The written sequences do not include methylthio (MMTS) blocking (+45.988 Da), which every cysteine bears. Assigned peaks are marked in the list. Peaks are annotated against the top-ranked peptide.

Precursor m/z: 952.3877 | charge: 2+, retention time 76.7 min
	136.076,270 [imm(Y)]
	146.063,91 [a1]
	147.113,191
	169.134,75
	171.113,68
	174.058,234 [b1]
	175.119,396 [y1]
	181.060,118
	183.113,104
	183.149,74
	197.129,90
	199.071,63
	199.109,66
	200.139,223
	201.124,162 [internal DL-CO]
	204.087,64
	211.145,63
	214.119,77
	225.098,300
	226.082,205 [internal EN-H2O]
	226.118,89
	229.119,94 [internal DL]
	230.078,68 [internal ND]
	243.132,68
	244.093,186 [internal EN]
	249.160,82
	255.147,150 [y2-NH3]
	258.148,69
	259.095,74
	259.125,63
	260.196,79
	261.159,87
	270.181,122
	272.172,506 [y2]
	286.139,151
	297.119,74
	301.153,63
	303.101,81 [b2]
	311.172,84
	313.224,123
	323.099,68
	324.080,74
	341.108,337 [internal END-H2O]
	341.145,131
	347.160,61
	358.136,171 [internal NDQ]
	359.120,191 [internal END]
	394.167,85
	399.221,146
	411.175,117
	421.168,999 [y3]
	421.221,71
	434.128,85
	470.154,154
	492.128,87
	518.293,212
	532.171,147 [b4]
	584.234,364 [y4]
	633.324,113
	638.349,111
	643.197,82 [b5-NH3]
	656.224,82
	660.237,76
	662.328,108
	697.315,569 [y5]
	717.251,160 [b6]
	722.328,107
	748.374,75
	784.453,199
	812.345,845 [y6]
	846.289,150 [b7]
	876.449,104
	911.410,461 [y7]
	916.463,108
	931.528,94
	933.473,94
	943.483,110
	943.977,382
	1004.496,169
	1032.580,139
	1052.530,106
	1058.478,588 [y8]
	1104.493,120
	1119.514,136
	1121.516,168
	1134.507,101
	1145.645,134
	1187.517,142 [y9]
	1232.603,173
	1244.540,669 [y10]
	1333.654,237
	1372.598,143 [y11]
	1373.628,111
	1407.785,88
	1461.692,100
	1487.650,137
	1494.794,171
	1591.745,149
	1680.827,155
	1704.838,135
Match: (ac)-MENDQGEFVDLYCPR 99%
Intensity explained: 50%; Bonds covered: 13 of 14; Protein: 40S ribosomal protein S21 (LOC103524841, Q0PXU5); Location: 1-15; Taxon: Diaphorina citri; Order not fixed by the main ion series: N3-D4

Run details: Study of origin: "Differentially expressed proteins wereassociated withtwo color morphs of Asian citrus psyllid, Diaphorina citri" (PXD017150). This sample is of Diaphorina citri origin. Whole psyllids cryoground, TCA/acetone precipitation, urea/TEAB resuspension, DTT reduction, MMTS alkylation, trypsin digestion, MCX SPE cleanup; LC-MS/MS on a Q Exactive. Proteins were cut into peptides with trypsin. For these measurements the instrument was Q Exactive.